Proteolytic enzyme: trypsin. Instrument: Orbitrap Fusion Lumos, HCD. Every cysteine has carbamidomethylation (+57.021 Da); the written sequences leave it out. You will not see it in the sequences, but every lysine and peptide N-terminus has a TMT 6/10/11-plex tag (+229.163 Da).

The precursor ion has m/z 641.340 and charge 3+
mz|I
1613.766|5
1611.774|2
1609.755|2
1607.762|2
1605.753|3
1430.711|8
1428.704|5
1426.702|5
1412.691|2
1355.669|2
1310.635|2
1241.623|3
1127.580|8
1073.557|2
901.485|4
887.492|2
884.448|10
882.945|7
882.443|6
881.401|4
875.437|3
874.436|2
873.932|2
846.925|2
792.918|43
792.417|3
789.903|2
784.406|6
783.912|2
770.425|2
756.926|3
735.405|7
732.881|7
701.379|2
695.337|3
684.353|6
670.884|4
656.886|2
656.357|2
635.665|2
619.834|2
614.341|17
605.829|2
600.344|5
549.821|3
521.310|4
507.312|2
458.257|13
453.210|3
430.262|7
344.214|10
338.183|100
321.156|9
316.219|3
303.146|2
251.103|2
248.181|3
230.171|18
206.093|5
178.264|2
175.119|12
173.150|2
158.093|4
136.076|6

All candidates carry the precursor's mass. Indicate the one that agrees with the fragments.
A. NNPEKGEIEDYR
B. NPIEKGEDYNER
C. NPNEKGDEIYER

NNPEKGEIEDYR, candidate A.

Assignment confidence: 99%
Matched peaks: Imm-Y (136.076), y1-NH3 (158.093), y1 (175.119), tag ion (230.171), a1 (316.219), y2-NH3 (321.156), y2 (338.183), b1 (344.214), a2 (430.262), y3 (453.210), b2 (458.257), b5²⁺ (521.310), b6²⁺ (549.821), b7-NH3²⁺ (605.829), b7²⁺ (614.341), y8²⁺ (619.834), parent-NH3³⁺ (635.665), a4 (656.357), b8²⁺ (670.884), b4 (684.353), y5 (695.337), y10²⁺ (732.881), b9²⁺ (735.405), internal PEKGE (770.425), b10-H2O²⁺ (783.912), b10-NH3²⁺ (784.406), y11²⁺ (789.903), b10²⁺ (792.918), y7 (881.401)